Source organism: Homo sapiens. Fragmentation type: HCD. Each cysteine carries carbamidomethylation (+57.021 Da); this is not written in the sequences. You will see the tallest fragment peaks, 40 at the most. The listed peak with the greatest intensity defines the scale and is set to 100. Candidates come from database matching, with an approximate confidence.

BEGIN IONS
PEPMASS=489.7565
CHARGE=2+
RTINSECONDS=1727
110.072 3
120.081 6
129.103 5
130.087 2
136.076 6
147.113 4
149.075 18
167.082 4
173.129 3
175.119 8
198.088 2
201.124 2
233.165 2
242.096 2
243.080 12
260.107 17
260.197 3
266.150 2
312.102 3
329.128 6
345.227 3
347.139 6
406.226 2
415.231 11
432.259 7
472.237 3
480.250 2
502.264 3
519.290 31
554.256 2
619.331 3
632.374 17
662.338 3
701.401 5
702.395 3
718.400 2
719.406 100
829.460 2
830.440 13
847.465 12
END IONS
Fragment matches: 175.119 (y1) | 345.227 (y3) | 432.259 (y4) | 519.290 (y5) | 632.374 (y6) | 719.406 (y7) | 847.465 (y8) | 260.107 (b2) | 347.139 (b3) | 415.231 (y4-NH3) | 502.264 (y5-NH3) | 701.401 (y7-H2O) | 829.460 (y8-H2O) | 830.440 (y8-NH3) | 242.096 (b2-H2O) | 243.080 (b2-NH3) | 329.128 (b3-H2O) | 173.129 (internal SI-CO) | 201.124 (internal SI)
Assignment: MQSISSGIR - 99%
Formula: C39H71N13O14S
Monoisotopic mass: 977.4964 Da
Error: +2.1 ppm
Bonds covered: 7 of 8